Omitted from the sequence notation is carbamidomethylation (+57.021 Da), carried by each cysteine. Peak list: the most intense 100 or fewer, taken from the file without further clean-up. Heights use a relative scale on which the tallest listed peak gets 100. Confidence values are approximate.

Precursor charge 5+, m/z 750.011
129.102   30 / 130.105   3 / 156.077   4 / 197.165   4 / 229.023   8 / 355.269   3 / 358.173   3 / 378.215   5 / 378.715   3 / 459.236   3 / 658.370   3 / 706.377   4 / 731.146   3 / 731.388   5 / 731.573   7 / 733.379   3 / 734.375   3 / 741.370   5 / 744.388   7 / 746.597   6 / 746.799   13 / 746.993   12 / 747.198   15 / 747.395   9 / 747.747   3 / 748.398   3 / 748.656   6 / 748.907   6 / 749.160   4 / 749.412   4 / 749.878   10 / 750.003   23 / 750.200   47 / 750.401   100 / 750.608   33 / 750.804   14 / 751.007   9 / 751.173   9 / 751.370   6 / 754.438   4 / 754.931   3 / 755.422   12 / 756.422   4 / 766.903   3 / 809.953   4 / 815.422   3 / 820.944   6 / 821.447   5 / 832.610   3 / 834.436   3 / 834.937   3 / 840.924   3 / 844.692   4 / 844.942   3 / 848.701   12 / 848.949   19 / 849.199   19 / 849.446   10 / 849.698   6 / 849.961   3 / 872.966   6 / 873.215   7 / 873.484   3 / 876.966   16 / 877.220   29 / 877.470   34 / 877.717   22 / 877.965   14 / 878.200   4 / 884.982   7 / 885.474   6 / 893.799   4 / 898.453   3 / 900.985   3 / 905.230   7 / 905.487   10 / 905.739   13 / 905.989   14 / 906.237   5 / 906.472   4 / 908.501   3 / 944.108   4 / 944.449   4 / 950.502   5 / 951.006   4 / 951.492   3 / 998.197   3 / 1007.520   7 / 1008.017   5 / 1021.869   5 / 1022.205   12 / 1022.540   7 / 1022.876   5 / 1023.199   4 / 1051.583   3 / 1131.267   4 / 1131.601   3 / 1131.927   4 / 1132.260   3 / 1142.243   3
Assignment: KLIGTAVPQRTSPTGPKNMQTSGRLSNVAPPCILR
Confidence: probable
Mods: only the fixed ones
Molecular formula: C160H277N51O48S2
Theoretical neutral mass: 3745.0244 Da
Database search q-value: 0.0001
Protein's organism: Homo sapiens
Measured neutral mass: 3745.019 Da
Order not shown by the fragments: K1-I3, G4-V7, P8-G15, P16-K17, T21-A29, P31-R35
Fragment ions:
m/z 355.269: b3
m/z 378.215: y6^2+
m/z 378.715: y6^2+ isotope
m/z 658.370: y5
m/z 746.597: prec-NH3^5+
m/z 746.799: prec-NH3^5+ isotope
m/z 746.993: prec-NH3^5+ 2nd isotope
m/z 747.198: prec-NH3^5+ 3rd isotope
m/z 754.438: b15^2+
m/z 755.422: y6
m/z 756.422: y6 isotope
m/z 820.944: y15^2+
m/z 821.447: y15^2+ isotope
m/z 884.982: y16^2+
m/z 908.501: y8-NH3
m/z 950.502: y17^2+
m/z 951.006: y17^2+ isotope
m/z 1007.520: y18^2+
m/z 1008.017: y18^2+ isotope
m/z 1021.869: y28^3+
m/z 1022.205: y28^3+ isotope
m/z 1022.540: y28^3+ 2nd isotope
m/z 1022.876: y28^3+ 3rd isotope
m/z 1131.267: y32^3+
m/z 1131.601: y32^3+ isotope
m/z 1131.927: y32^3+ 2nd isotope
m/z 1132.260: y32^3+ 3rd isotope

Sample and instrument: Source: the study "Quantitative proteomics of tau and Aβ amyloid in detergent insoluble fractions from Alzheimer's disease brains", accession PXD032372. This sample is of Homo sapiens origin. Sample conditions: material: frontal cortex; clinical group: Alzheimer's disease. The proteins underwent Lys-N digestion. Instrument and fragmentation method: Orbitrap Eclipse, HCD.